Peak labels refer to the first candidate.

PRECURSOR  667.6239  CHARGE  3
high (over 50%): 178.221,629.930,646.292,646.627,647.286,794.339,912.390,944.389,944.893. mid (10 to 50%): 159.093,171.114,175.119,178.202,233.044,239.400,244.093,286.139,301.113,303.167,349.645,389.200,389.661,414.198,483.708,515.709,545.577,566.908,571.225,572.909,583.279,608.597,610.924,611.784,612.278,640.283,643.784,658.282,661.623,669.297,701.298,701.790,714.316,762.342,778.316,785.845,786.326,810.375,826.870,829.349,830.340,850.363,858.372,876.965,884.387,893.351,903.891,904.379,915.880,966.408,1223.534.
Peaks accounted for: parent-CH4SO³⁺ 13C (646.627), y5 (647.286), y15³⁺ (629.930), y15²⁺ 13C (944.893), parent-CH4SO³⁺ (646.292), y15-CH4SO²⁺ (912.390), y15²⁺ (944.389), y12²⁺ (794.339), b10²⁺ (612.278), y6-CH4SO (714.316), y12-CH4SO²⁺ (762.342), y11²⁺ (701.298), y5-CH4SO (583.279), y6 (778.316), y8²⁺ (515.709), y7 (893.351), y10-CH4SO²⁺ (611.784), y7-CH4SO (829.349), y10²⁺ (643.784), y11-CH4SO²⁺ (669.297), b3 (286.139), y14³⁺ (610.924), y1 (175.119), y9-NH3²⁺ (571.225), b2 (171.114), b4 (414.198), y14²⁺ (915.880), y8-CH4SO (966.408), b10 (1223.534), y13²⁺ (858.372), y8-CH4SO²⁺ (483.708), parent-H2O³⁺ (661.623), y6²⁺ (389.661), imm. W (159.093), int. GDQ (301.113), y3-CH4SO (389.200)
Suggested sequence: IGDQWDKQHDMGHM[Oxidation]MR (possible); IGDQWDKQHDMGHMM[Oxidation]R (possible)
Protein: Fibronectin (FN1, G7N8U7)
Residues: 480-495
Species: Macaca mulatta

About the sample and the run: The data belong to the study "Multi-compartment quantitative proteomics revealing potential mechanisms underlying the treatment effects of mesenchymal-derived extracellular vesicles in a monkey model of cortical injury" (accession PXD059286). The biological material was derived from Macaca mulatta. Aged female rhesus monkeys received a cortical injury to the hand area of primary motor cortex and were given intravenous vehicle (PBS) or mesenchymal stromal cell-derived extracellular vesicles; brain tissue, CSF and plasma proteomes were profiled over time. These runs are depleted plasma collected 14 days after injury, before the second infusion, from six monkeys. Conditions of this sample: material: depleted plasma; health: cortical injury of primary motor cortex; time: 14 days after injury (before second infusion). Peptides were generated by digestion with trypsin. Recorded with HCD fragmentation (instrument: Orbitrap Fusion Lumos).